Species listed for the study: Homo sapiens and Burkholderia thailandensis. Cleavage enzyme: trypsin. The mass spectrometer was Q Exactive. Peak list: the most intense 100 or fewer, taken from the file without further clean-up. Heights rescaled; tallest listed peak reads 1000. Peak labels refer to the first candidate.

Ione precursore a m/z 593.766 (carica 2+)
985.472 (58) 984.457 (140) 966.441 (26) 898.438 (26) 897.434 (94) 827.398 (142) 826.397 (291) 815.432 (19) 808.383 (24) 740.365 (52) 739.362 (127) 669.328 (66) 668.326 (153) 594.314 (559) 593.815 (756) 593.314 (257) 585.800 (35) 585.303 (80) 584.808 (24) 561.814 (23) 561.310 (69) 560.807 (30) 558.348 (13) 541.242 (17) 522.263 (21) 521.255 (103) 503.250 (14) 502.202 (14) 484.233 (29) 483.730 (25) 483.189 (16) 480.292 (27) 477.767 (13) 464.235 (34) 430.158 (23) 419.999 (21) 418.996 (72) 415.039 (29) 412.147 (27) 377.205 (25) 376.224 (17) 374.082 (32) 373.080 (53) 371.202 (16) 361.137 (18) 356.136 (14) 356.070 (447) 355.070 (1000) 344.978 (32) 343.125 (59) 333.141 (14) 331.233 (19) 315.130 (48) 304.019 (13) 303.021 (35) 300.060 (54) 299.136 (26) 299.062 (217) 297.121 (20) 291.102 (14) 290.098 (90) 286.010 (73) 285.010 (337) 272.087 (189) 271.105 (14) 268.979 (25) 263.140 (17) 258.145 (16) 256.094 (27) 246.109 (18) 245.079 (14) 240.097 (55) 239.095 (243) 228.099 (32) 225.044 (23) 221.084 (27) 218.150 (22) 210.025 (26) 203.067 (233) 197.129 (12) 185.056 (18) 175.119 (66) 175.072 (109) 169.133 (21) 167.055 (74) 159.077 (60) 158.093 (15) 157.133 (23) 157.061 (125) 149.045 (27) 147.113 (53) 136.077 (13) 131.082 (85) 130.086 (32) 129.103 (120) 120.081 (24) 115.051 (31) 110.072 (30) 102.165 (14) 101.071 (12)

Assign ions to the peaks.
y1 +K 147.113; y3 +TE 377.205; y4 +S 464.235; y5 +G 521.255; y6 +F 668.326; y7 +A 739.362; y8 +S 826.397; y9 +A 897.434; y10 +S 984.457; b2 +SD 203.067; b3 +S 290.098; b4 +A 361.137; y1-H2O 129.103; y1-NH3 130.086; y2-H2O 258.145; y5-H2O 503.250; y8-H2O 808.383; y10-H2O 966.441; y10-H2O++ 483.730; y11-H2O++ 541.242; b2-H2O 185.056; b3-H2O 272.087; b4-H2O 343.125; b5-H2O 430.158; a2 175.072; a4 333.141; SAS-H2O internal 228.099; SAS internal 246.109; imm F 120.081; b3 M+1 291.102; y10-H2O++ M+1 484.233; y5 M+1 522.263; y6 M+1 669.328; y7 M+1 740.365; y8 M+1 827.398; y9 M+1 898.438

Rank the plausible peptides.
SDSASAFGSTEK
Certainty: 99%
Next best: none found